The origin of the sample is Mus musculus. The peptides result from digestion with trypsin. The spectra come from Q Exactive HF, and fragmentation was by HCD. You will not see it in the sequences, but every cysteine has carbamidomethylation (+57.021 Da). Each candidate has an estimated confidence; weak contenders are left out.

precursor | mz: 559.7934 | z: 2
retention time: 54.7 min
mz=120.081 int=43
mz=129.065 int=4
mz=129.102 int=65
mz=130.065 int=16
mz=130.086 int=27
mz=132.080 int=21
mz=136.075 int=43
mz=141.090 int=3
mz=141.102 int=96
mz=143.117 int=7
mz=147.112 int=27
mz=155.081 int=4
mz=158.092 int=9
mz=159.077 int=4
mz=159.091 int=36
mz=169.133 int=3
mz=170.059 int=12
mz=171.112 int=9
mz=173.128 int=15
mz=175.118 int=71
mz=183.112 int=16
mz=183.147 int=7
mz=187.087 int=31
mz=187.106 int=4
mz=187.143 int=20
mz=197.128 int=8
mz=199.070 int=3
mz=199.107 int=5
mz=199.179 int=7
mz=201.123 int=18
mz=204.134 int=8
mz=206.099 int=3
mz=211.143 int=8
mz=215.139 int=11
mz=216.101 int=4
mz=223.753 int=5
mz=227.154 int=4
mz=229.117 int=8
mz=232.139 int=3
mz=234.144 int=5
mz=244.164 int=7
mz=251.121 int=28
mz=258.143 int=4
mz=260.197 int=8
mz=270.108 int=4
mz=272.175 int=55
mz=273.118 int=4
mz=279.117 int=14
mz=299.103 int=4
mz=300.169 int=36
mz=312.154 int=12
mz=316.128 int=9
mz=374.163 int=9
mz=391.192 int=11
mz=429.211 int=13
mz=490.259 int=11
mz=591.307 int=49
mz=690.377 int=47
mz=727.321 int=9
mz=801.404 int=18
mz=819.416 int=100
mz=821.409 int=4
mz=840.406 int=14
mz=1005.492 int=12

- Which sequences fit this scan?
  * LWEVTVTDR - 99%

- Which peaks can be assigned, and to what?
  y(1)-NH3 158.092, W immonium 159.091, internal-VT-CO 173.128, y(1) 175.118, internal-VT-H2O 183.112, internal-VT 201.123, internal-EV 229.117, a(2) 272.175, y(2)-NH3 273.118, b(2) 300.169, internal-WE 316.128, y(3)-NH3 374.163, y(3) 391.192, b(3) 429.211, y(4) 490.259, y(5) 591.307, y(6) 690.377, y(7)-H2O 801.404, y(7) 819.416, y(8) 1005.492

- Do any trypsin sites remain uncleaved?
  Zero missed sites.

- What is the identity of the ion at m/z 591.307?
  The signal at m/z 591.307 corresponds to y(5), namely the last 5 residues (TVTDR), charge 1+.